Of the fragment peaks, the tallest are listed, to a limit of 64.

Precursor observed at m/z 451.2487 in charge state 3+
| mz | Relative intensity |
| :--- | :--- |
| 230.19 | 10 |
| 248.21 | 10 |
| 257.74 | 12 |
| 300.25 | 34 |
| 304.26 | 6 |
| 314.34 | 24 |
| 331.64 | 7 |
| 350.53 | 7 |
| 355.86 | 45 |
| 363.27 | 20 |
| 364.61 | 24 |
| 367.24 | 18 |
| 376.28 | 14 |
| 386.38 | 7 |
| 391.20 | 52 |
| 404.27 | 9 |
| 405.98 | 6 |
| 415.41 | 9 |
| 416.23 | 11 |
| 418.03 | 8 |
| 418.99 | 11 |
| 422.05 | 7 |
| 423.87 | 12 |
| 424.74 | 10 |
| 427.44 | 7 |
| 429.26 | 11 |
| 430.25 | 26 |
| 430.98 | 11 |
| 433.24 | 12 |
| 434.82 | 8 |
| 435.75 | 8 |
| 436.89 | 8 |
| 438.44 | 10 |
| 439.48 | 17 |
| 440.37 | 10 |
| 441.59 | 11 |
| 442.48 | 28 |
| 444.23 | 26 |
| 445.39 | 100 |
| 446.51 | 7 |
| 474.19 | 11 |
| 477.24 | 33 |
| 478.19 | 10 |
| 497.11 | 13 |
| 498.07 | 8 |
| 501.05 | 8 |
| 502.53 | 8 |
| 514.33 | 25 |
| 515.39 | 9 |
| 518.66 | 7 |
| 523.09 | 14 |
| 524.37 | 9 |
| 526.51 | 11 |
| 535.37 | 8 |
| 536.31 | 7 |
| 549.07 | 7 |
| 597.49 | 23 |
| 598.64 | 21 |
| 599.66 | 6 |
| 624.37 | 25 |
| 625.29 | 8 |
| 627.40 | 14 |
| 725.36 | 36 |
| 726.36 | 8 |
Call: [TMT6plex]-HFLTFNSTR [0.99]
Elemental formula: C59[13C]4H95N16[15N]O16
Theoretical neutral mass: 1350.7247 Da
Precursor error: -0.3 ppm
Cleavages seen: 5 of 8
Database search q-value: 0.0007
From protein: Actin remodeling regulator NHS (NHS, Q6T4R5)
Position in protein: 281-289
Organism: Homo sapiens
Residues the ladder does not order: N6-R9
What each peak is:
477.24,y4
624.37,y5
725.36,y6
367.24,b1
514.33,b2
257.74,b2²⁺
627.40,b3
314.34,b3²⁺
438.44,b5²⁺
355.86,b4-H2O²⁺
363.27,y3 or y6²⁺
445.39,precursor-H2O³⁺
478.19,y4 M+1
515.39,b2 M+1
625.29,y5 M+1
726.36,y6 M+1

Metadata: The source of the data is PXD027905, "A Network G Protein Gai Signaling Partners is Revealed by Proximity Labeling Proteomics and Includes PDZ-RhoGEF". Species of origin: Homo sapiens. The study used BioID2 proximity labeling in intact cells to find proteins that selectively interact with the GTP-bound (active) form of Gαi1. Biotinylated proteins from cells expressing BioID2-tagged Gαi1 constructs, including a constitutively active mutant, were compared by TMT 10-plex quantitative proteomics. All conditions are multiplexed in one pooled, fractionated sample. Proteins were subjected to digestion with trypsin. Which instrument and fragmentation? Orbitrap Fusion and CID. Low-resolution MS/MS; allow 0.5 m/z on fragment masses.